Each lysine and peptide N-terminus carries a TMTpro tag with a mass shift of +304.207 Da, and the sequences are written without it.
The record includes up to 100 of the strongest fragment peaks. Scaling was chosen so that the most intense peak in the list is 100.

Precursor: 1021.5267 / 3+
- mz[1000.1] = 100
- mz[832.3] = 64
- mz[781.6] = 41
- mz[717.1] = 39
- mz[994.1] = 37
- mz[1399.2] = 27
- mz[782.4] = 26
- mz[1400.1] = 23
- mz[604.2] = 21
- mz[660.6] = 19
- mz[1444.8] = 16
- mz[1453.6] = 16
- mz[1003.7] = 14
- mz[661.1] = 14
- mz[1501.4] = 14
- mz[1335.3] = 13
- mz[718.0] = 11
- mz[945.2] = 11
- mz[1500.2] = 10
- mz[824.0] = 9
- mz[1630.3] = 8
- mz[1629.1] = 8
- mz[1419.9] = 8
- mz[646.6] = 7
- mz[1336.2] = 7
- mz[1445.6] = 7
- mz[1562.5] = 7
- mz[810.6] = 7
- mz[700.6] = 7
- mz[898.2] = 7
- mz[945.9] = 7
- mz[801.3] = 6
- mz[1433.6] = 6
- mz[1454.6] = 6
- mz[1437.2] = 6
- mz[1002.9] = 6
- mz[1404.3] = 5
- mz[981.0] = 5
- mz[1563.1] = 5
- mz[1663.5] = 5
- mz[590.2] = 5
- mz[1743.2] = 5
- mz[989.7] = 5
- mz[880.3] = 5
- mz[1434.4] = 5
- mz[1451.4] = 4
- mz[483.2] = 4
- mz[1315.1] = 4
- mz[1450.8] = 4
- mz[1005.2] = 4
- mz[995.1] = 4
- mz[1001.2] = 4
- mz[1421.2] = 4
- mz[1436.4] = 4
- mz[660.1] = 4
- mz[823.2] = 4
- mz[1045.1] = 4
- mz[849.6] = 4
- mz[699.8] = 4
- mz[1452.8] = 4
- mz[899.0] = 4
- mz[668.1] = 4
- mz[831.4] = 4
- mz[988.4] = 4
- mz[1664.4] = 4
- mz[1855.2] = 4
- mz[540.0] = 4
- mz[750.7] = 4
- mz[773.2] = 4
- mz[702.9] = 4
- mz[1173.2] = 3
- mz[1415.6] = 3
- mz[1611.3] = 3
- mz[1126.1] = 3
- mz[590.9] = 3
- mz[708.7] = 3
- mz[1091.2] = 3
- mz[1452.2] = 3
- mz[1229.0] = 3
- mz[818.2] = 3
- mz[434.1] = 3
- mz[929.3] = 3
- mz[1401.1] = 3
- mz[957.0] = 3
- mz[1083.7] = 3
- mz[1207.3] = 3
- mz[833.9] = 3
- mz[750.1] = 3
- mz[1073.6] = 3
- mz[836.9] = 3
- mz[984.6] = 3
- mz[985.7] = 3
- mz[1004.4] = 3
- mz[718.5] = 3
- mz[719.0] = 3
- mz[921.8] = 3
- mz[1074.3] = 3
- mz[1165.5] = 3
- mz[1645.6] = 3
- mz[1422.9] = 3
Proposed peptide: KVENGALLETPEQFSEM(+15.99)TSGDR
Reliability: high, 99%
Also possible: -
Formula: C118[13C]14H214N30[15N]4O46S
Error: +1.9 ppm
Intensity explained: 19%
Bonds covered: 7 of 21
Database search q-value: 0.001
What each peak is: 832.3 b10 2+, 717.1 b8 2+, 604.2 b6 2+, 1444.8 b21 2+, 661.1 b7 2+, 1563.1 b9, 880.3 y8-H2O, 434.1 y4

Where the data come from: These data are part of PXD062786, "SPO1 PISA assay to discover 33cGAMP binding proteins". The analysed material came from Bacillus phage SPO1. Sample details: material: phage-infected cell lysate; extract: soluble protein after heat treatment (PISA); multiplexed conditions: buffer control, 3′3′-cGAMP 200 µM, 3′3′-cGG 200 µM; heat gradient 48–58 °C. Proteins were proteolysed with trypsin. Note that the data were acquired on Orbitrap Eclipse with CID fragmentation. Fragment m/z values are accurate only to about 0.5.